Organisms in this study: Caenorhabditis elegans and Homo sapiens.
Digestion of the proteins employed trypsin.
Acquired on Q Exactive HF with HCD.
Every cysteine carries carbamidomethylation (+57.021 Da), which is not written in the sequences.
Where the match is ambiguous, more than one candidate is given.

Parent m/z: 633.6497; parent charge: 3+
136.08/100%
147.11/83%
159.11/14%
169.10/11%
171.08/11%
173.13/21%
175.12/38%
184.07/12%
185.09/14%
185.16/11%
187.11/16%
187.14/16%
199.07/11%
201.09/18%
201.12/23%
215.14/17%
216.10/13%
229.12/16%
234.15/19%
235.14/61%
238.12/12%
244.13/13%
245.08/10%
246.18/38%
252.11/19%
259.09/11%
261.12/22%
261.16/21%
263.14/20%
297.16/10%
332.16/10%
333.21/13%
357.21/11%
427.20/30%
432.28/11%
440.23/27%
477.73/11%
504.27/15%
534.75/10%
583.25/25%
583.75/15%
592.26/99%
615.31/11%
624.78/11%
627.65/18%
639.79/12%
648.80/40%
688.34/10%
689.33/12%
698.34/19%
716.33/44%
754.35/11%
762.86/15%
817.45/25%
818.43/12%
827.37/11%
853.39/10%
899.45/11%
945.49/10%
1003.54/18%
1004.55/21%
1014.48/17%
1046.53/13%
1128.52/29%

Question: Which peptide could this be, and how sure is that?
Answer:
- RPADFEHTNDLVEEVK, very strong

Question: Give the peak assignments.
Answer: 147.11 is y1 | 169.10 is int(PA) | 201.12 is int(DL-CO) | 216.10 is int(TN) | 229.12 is int(DL) | 246.18 is y2 | 259.09 is int(EE) | 357.21 is y3-H2O | 427.20 is b7^2 | 440.23 is b4 | 477.73 is b8^2 | 504.27 is y4 | 534.75 is b9^2 | 583.25 is b10-H2O^2 | 583.75 is b10-NH3^2 | 592.26 is b10^2 | 627.65 is p-H2O^3 | 639.79 is b11-H2O^2 | 648.80 is b11^2 | 688.34 is a6 | 689.33 is b12-H2O^2 | 698.34 is b12^2 | 716.33 is b6 | 754.35 is b13-NH3^2 | 762.86 is b13^2 | 827.37 is b14^2 | 853.39 is b7 | 945.49 is y8 | 1046.53 is y9

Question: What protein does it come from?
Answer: Enoyl-CoA hydratase domain-containing protein 3, mitochondrial (ech-2, D1MN80, Caenorhabditis elegans), residues 280 to 295.

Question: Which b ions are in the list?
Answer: b4, b6, b7, b8, b9, b10, b11, b12, b13 and b14.

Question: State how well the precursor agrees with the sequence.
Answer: Against the calculated m/z of 633.6463, the error is +5.4 ppm.

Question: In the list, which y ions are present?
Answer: y1, y2, y4, y8 and y9.